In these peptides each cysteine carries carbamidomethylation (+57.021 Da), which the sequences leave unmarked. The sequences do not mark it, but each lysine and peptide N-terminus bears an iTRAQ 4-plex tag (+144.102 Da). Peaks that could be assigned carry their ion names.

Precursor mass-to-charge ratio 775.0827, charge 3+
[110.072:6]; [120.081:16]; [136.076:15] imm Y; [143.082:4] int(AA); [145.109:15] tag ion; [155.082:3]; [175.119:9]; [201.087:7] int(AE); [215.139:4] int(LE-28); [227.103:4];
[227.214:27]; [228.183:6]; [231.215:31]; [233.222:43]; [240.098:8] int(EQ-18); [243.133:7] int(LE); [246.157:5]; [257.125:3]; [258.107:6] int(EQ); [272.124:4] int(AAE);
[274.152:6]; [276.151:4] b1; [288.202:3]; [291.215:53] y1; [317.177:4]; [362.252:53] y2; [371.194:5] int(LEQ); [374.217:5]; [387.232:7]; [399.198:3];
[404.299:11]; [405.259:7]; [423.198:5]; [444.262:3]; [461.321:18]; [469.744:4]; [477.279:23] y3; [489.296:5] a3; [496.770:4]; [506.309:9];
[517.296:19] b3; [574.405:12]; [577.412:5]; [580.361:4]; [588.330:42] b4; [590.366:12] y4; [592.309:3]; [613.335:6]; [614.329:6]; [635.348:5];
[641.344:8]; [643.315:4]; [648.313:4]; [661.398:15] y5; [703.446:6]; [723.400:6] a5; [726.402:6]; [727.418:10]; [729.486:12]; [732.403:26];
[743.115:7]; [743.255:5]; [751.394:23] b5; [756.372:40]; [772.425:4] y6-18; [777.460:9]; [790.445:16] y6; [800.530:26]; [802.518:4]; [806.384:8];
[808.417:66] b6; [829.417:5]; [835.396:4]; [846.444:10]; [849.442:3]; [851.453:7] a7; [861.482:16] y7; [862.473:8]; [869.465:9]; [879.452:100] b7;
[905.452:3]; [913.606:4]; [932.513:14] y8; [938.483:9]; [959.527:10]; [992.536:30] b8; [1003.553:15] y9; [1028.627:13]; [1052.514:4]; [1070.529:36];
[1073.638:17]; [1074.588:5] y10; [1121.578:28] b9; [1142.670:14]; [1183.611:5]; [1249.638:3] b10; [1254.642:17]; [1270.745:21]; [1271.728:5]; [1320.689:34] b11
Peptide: MLQAYGALEQAAAAEALDAK, very likely, 90%
Chemical formula: C96[13C]6H167N25[15N]2O32S
Precursor error: +5.6 ppm
Explained intensity: 50%
Bonds covered: 18 of 19
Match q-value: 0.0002
Taxon: Neisseria gonorrhoeae
Precursor neutral mass: 2322.226 Da
Order not fixed by the main ion series: L2-Q3

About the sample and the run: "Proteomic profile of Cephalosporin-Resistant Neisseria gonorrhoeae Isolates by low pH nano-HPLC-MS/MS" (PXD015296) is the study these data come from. The sample is from Neisseria gonorrhoeae. Proteins were proteolysed with trypsin. MS/MS acquired on Q Exactive.